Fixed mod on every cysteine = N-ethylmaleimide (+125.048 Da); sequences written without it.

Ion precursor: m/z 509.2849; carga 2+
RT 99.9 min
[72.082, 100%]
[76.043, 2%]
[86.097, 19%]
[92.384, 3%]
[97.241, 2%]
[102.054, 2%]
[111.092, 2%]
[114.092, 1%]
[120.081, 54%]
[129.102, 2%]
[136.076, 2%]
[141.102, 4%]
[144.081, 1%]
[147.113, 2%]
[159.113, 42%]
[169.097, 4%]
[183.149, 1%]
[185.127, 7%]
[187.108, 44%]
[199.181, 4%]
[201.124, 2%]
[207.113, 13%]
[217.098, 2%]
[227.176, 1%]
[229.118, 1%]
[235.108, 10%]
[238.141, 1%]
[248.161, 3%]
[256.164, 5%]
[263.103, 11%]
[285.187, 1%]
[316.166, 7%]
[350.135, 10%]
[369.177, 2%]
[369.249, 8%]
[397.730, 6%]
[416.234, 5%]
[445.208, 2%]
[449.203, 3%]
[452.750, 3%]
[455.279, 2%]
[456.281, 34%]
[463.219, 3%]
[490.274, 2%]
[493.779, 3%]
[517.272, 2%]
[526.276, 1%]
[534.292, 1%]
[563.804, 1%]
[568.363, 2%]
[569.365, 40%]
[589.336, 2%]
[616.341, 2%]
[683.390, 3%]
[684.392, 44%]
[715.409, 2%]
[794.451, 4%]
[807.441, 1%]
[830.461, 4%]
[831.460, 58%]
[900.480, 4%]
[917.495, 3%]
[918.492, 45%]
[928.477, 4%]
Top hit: VSFDLSLAR(+10.01) 0.99
Modified residues: a heavy SILAC label on R9
Chemical formula: C39[13C]6H74N8[15N]4O14
Precursor mass error: +2.2 ppm
Matched intensity: 87%
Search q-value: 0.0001
Source protein: histidine--tRNA ligase (HisRS, Q8IQX8)
Measured neutral mass: 1016.555 Da
Residues whose order the peaks leave open: none
Labelled peaks: y1 (185.127); y2 (256.164); y3 (369.249); y4 (456.281); y5 (569.365); y5 2+ (285.187); y6 (684.392); y7 (831.460); y7 2+ (416.234); y8 (918.492); b2 (187.108); b4 (449.203); y8-H2O (900.480); b2-H2O (169.097); b3-H2O (316.166); a2 (159.113); int LS (201.124); int SF-CO (207.113); int SF-H2O (217.098); int DL (229.118); int SF (235.108); int FD (263.103); int SFD (350.135); int SFDL (463.219); V immonium (72.082); L/I immonium (86.097); F immonium (120.081)

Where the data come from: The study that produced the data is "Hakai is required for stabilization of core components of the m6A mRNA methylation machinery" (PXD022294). The material is from Drosophila melanogaster. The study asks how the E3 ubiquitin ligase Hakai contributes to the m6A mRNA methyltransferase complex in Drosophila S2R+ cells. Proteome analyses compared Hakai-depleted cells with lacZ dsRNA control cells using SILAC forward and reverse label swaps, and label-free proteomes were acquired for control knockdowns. Sample conditions: strain: S2R+; material: cells; silac mix: Hakai knockdown (heavy) vs lacZ control knockdown (light), forward. The peptides result from digestion with trypsin. MS/MS on Q Exactive Plus, fragmentation by HCD.